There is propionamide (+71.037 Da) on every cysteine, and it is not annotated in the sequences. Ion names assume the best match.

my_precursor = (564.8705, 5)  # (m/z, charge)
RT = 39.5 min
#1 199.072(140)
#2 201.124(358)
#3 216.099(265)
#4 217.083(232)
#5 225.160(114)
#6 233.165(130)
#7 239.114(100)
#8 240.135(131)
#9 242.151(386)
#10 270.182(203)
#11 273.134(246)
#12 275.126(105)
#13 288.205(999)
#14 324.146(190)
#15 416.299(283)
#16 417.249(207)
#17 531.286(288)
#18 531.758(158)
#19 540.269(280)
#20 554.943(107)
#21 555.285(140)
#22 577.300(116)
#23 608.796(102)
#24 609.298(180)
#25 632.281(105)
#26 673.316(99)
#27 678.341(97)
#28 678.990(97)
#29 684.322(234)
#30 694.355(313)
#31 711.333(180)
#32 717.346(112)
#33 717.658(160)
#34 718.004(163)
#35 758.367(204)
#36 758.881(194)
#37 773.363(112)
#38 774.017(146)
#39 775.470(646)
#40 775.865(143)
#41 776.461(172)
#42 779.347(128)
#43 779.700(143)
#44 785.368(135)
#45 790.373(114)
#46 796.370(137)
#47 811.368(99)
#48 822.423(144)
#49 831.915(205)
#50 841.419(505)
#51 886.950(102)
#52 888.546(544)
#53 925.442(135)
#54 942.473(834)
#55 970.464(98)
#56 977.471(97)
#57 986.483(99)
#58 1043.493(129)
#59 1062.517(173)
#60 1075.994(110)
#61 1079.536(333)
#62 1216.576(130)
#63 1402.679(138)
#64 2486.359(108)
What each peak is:
| m/z | ion |
|---|---|
| 288.205 | y2 |
| 417.249 | y3 |
| 531.286 | y4 |
| 694.355 | y5 |
| 841.419 | y6 |
| 942.473 | y7 |
| 1079.536 | y8 |
| 540.269 | y8++ |
| 1216.576 | y9 |
| 608.796 | y9++ |
| 1402.679 | y10 |
| 758.367 | y11++ |
| 822.423 | y12++ |
| 886.950 | y13++ |
| 678.990 | y15+++ |
| 779.347 | y17+++ |
| 270.182 | b3 |
| 925.442 | y7-NH3 |
| 1062.517 | y8-NH3 |
| 531.758 | y8-NH3++ |
| 201.124 | internal-VT |
| 216.099 | internal-TN |
| 239.114 | internal-HT |
| 275.126 | internal-HH |
| 324.146 | internal-WH |
Sequences that fit: {"GIVTNWDDM(+15.99)EKIWHHTFYNELR": "80%", "GIVTNW(+15.99)DDMEKIWHHTFYNELR": "15%"}
Neutral mass: 2819.316 Da

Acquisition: Source organism: Homo sapiens. Co-immunoprecipitation with an anti-His tag antibody coupled to LC-MS/MS was used to identify proteins that bind recombinant TSG-6 in human primary hepatic stellate cells. Cells were given recombinant TSG-6 or vehicle (PBS) and harvested after 1 or 2 hours. Conditions of this sample: material: primary hepatic stellate cells; treatment: recombinant His-tagged TSG-6; time: 2 h; extract: anti-His tag co-immunoprecipitation. Digestion protease: trypsin. MS/MS on Orbitrap Fusion, fragmentation by HCD.